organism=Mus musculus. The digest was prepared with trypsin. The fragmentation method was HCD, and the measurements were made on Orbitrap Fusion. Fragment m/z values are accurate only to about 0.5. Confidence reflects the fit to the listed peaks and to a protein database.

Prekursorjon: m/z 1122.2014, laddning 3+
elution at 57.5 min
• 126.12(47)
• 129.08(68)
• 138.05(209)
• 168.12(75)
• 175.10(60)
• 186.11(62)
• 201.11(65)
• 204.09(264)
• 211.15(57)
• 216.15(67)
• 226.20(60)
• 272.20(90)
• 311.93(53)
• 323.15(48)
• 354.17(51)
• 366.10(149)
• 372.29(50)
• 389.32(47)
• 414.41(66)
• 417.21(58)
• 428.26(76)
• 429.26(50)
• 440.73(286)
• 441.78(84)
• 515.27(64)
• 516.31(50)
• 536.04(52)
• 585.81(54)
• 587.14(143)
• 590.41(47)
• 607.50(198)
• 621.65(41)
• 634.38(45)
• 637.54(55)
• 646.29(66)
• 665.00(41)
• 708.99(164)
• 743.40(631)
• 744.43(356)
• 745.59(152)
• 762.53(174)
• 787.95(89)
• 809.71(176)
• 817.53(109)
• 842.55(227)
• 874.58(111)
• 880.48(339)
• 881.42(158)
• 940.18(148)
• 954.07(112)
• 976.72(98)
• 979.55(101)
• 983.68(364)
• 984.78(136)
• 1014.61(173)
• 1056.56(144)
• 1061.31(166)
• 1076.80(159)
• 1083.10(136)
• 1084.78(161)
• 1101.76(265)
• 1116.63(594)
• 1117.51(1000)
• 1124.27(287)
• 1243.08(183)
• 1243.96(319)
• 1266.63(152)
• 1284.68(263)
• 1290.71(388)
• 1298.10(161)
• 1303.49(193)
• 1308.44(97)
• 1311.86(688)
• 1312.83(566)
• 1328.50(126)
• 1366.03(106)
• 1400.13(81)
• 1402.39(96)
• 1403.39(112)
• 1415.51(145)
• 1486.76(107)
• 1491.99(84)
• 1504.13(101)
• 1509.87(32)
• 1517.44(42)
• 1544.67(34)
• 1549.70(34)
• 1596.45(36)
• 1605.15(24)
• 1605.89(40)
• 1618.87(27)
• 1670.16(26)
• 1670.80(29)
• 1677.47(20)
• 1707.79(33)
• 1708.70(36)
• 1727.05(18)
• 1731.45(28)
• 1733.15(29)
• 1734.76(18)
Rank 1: KERPISMINEASNYNMASDYAVHPMSPVGR
Reliability: high
Elemental formula: C143H226N42O46S3
Theoretical neutral mass: 3363.5799 Da
Precursor mass error: +0.7 ppm
Bond coverage: 16 of 29
Source protein: Pleckstrin homology domain containing, family A member 5 (Plekha5, E9Q6H8)
Residues the ladder does not order: E2-R3, P4-M7, I8-Y14, Y20-A21, P27-G29
Ion assignments: y1 = 175.10, y4 = 428.26, y5 = 515.27, y6 = 646.29, y7 = 743.40, y7²⁺ = 372.29, y8 = 880.48, y8²⁺ = 440.73, y9 = 979.55, y12 = 1328.50, y13 = 1415.51, y14 = 1486.76, y15²⁺ = 809.71, y29²⁺ = 1618.87, b3 = 414.41, b7 = 842.55, b14²⁺ = 817.53, b15²⁺ = 874.58, b16²⁺ = 940.18, b19²⁺ = 1076.80, b22²⁺ = 1243.08, b23²⁺ = 1311.86, a14 = 1605.89, y11²⁺ or b5-NH3 = 607.50, precursor-H2O³⁺ = 1116.63, y7 13C = 744.43, y8 13C = 881.42